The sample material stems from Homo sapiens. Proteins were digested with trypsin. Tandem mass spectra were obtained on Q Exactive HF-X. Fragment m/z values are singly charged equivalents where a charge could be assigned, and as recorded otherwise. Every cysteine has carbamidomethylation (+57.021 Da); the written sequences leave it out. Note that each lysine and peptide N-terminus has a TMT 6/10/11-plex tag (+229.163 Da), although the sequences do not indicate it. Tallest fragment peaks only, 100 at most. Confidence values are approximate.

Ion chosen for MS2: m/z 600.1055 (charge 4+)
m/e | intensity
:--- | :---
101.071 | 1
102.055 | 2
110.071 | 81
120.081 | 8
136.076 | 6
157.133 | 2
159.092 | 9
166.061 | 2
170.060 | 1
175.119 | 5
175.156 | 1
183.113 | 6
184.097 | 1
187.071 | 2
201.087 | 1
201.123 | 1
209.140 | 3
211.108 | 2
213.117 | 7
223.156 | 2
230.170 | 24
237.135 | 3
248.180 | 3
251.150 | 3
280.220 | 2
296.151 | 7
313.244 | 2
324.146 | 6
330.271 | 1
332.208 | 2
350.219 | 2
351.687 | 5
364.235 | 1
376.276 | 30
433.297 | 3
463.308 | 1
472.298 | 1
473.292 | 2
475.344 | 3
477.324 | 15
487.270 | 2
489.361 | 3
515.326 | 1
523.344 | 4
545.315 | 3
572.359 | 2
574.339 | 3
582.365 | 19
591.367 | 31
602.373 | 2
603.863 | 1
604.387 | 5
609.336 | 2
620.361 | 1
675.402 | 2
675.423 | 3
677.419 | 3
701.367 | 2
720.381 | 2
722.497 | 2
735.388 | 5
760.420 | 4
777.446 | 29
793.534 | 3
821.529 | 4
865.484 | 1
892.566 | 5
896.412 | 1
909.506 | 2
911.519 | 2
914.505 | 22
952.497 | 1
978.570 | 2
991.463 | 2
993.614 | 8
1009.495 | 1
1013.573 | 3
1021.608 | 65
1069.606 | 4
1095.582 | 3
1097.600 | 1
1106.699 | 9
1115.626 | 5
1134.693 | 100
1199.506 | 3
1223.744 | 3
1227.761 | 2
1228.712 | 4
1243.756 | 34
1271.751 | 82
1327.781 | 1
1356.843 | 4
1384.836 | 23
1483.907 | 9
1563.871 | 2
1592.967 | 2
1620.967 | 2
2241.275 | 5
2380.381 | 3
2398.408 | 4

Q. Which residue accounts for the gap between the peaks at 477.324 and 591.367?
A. For a gap of 114.043, the match is asparagine (N), with residue mass 114.043.

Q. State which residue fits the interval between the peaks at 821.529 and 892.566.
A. The peaks are 71.037 apart, matching alanine (A) with residue mass 71.037.

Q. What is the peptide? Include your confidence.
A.
1) KYAAELHLVHWNTK: confident, 99%

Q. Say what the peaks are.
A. 1134.693 [b6] | 1271.751 [b7] | 110.071 [imm. H] | 1021.608 [b5] | 1243.756 [a7] | 591.367 [y3] | 376.276 [y1] | 777.446 [y4] | 230.170 [tag ion] | 1384.836 [b8] | 914.505 [y5] | 477.324 [y2] | 1483.907 [b9] | 159.092 [imm. W] | 1106.699 [a6] | 993.614 [a5] | 296.151 [internal HW-28] | 136.076 [imm. Y] | 324.146 [internal HW] | 892.566 [b4] | 821.529 [b3] | 760.420 [y4-17] | 1356.843 [a8] | 251.150 [internal LH] | 237.135 [internal VH] | 1013.573 [y6] | 209.140 [internal VH-28] | 574.339 [y3-17] | 793.534 [a3] | 1592.967 [a10] | 102.055 [imm. E] | 1620.967 [b10] | 722.497 [a2] | 350.219 [internal HLV] | 223.156 [internal LH-28] | 364.235 [internal LHL] | 201.087 [internal AE]

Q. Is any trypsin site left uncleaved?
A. Yes; the enzyme missed 1, after K1.

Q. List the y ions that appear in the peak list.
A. y1, y2, y3, y4, y5 and y6.